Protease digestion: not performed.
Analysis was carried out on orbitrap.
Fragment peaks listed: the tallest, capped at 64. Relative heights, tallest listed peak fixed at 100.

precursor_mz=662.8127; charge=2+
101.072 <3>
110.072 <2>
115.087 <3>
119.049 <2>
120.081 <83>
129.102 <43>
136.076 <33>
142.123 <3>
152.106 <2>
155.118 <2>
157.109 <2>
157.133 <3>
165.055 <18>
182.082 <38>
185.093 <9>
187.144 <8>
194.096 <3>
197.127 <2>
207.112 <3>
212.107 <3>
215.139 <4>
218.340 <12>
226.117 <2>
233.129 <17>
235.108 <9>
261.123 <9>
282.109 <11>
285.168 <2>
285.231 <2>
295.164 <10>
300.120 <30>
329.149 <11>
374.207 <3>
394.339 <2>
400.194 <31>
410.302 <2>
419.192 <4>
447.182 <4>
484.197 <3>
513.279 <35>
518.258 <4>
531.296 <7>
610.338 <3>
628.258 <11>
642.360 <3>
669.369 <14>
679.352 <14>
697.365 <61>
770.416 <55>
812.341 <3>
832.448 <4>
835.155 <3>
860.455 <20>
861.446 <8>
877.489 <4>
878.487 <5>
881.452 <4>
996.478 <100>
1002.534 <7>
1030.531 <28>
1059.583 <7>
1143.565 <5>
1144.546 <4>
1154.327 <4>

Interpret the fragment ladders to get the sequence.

The precursor sits at m/z 662.8127 with charge 2+, so the neutral mass is 1323.611 Da.

From the C-terminus, the y series, with water plus one proton (19.018) as its origin:
y1 182.082: +163.064 = Y
y2 329.149: +147.067 = F
y ion 628.258: +299.109 = a gap that this step does not resolve
y ion 812.341: +184.083 = a gap (could be P + S, in either order)
Beyond the last y ion, up to the whole peptide (MH+): 512.28 = a gap that this step does not resolve

Series: b; read from: N-terminus; start: a proton (1.007):
b2 285.168: +284.161 = a gap (could be Q + R, in either order)
b3 400.194: +115.026 = D
b4 513.279: +113.085 = L/I
b5 610.338: +97.059 = P
b6 697.365: +87.027 = S
b8 881.452: +184.087 = a gap (could be P + S, in either order)
b9 996.478: +115.026 = D
b10 1143.565: +147.087 = F
Delta (MH+ - H2O - last b): 163.04 = Y

Sequence with mass gaps: [gap 284.161]DLPS[gap 184.087]DFY. L is written for L/I.

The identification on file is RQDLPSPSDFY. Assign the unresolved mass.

RQ accounts for the 284.161 gap (calc. 284.160).
PS accounts for the 184.087 gap (calc. 184.085).
The whole peptide comes to 1323.610 Da, against 1323.611 measured.

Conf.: 99%
Peak identities: 996.478: b9, 120.081: immonium F, 697.365: b6, 182.082: y1, 513.279: b4, 136.076: immonium Y, 400.194: b3, 300.120: int PSD, 669.369: a6, 679.352: b6-H2O, 329.149: y2, 628.258: y5, 282.109: int PSD-H2O, 185.093: int PS, 1143.565: b10, 881.452: b8, 610.338: b5, 812.341: y7, 101.072: immonium Q, 285.168: b2